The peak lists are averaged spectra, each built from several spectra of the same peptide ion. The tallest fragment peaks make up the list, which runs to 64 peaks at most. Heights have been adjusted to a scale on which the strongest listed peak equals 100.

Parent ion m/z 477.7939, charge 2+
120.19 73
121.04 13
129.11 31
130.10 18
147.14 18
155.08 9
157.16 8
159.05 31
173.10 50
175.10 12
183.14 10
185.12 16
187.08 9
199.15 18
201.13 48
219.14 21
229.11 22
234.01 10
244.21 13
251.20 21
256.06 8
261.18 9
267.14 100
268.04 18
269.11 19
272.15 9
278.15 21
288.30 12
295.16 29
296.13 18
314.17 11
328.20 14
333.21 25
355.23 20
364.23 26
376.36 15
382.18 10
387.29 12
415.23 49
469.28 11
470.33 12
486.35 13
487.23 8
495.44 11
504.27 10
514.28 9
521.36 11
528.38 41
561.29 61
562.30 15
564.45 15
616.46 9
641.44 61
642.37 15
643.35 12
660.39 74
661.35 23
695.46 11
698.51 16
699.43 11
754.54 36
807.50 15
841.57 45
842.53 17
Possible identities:
1) LSIILHMK (confident, 99%)
Modified residues: none | Formula: C44H79N11O10S | Bond coverage: 7 of 7 | Residues the ladder does not order: none
Annotated peaks: 147.14 = y1 | 278.15 = y2 | 415.23 = y3 | 528.38 = y4 | 641.44 = y5 | 754.54 = y6 | 841.57 = y7 | 201.13 = b2 | 314.17 = b3 | 129.11 = y1-H2O | 261.18 = y2-NH3 | 183.14 = b2-H2O | 173.10 = a2 | 642.37 = y5 iso1 | 842.53 = y7 iso1

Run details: Taxonomy: Zea mays. Note that fragmentation was by HCD. Fragment tolerance: 0.5 m/z.